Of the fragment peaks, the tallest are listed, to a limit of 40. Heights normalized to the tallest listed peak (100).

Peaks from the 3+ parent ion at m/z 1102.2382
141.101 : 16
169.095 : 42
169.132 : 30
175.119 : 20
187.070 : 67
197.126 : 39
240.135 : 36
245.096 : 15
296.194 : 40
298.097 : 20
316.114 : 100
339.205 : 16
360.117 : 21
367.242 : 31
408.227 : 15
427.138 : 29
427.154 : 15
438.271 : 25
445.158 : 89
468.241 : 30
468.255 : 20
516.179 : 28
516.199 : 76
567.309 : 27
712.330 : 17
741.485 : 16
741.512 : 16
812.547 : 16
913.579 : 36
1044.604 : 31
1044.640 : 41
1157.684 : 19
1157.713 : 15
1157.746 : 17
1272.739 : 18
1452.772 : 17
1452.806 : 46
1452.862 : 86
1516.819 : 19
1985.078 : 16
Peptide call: (+42.01)-SGEEAPVVAAEPAAPAIGEPM(+15.99)DIMTALQLVLR
Probability correct: 0.90
Mods: acetylation on the N-terminus and oxidation on M21
Formula: C144H238N36O48S2
Calculated mass: 3303.6731 Da
Precursor error: +6.0 ppm
Share of listed intensity explained: 51%
Protein match: 40S ribosomal protein S12 (Ahy_B09g094638, A0A444XBV0)
Protein positions: 2-33
Species: Arachis hypogaea
Measured neutral mass: 3303.693 Da
Order taken from the database: S1-G2, P6-E19, P20-M21, L27-L31
Assignments: 175.119 y1+ | 187.070 b2+ | 240.135 internal PAA | 245.096 internal PM(+15.99) | 316.114 b3+ | 339.205 internal PAIG | 408.227 internal PAAPA | 427.138 b4-H2O+ | 438.271 internal PVVAA | 445.158 b4+ | 516.199 b5+ | 741.485 y6+ | 812.547 y7+ | 913.579 y8+ | 1044.640 y9+ | 1157.713 y10+ | 1272.739 y11+ | 1516.819 y13+

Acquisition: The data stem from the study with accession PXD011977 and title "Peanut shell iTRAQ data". The biological material was derived from Arachis hypogaea. Sample conditions: run type: fraction series; material: shell; extract: high-pH reversed-phase peptide fraction; itraq channels: mixed treatment conditions. Enzymatic digestion was performed using trypsin. Acquisition instrument: TripleTOF 5600.